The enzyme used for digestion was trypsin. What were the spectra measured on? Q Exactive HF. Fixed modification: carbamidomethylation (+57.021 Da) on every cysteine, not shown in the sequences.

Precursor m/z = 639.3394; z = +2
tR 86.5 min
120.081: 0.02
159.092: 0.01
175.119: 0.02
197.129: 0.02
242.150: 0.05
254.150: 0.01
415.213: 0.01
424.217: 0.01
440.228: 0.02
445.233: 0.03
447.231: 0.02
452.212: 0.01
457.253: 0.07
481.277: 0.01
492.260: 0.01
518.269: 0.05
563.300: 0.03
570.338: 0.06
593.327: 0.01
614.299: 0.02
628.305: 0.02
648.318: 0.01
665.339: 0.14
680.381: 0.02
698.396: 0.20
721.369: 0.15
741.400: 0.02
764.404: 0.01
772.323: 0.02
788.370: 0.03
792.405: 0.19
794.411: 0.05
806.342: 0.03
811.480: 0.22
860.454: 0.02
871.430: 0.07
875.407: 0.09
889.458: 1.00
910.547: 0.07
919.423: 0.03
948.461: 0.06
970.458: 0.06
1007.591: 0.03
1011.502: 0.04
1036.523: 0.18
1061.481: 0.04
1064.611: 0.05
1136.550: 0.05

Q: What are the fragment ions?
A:
120.081  immonium F
175.119  y1
242.150  b3
445.233  y9^2
492.260  y4
563.300  y5
721.369  y7
792.405  y8
889.458  y9
1036.523  y10

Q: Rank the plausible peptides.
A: AAVFPAGTAVMSR, 99%
Probably mixed in: ICSSFEEWSSSAQMHK [z=3] - y3 415.213, y7 788.370, y8 875.407, y9 1061.481